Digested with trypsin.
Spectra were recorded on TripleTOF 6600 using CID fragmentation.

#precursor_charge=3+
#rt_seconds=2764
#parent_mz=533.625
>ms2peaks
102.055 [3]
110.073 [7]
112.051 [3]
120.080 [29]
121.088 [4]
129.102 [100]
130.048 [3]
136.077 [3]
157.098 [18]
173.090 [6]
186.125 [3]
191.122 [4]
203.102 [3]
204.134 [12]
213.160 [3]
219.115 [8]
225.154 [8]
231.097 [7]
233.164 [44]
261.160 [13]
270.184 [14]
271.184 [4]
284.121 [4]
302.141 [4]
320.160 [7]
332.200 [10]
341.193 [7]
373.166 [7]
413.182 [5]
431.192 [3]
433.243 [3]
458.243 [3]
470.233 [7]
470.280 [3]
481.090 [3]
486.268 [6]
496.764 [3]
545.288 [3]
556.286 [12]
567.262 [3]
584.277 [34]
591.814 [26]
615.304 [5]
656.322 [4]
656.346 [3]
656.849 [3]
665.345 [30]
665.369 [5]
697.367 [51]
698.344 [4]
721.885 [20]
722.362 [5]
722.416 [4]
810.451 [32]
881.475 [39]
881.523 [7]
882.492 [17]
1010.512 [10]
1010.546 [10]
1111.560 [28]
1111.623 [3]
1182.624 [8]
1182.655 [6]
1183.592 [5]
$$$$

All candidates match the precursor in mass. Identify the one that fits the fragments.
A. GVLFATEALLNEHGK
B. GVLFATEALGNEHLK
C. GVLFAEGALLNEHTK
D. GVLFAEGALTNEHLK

GVLFATEALLNEHGK (A).

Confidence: 99%
Fragment ions:
  102.055 imm(E)
  110.073 imm(H)
  120.080 imm(F)
  129.102 a2
  157.098 b2
  186.125 y2-H2O
  203.102 TE-CO internal
  204.134 y2
  213.160 VL internal
  231.097 TE internal
  233.164 LF-CO internal
  261.160 LF internal
  270.184 b3
  320.160 FAT internal
  341.193 y3
  433.243 LFAT internal
  470.233 y4
  470.280 b5-H2O
  496.764 y9-H2O++
  556.286 y10++
  567.262 y5-NH3
  584.277 y5
  591.814 y11++
  656.346 y12-H2O++
  656.849 y12-H2O++ isotope
  665.345 y12++
  697.367 y6
  721.885 y13++
  810.451 y7
  881.475 y8
  1010.512 y9
  1111.560 y10
  1111.623 b11-H2O
  1182.624 y11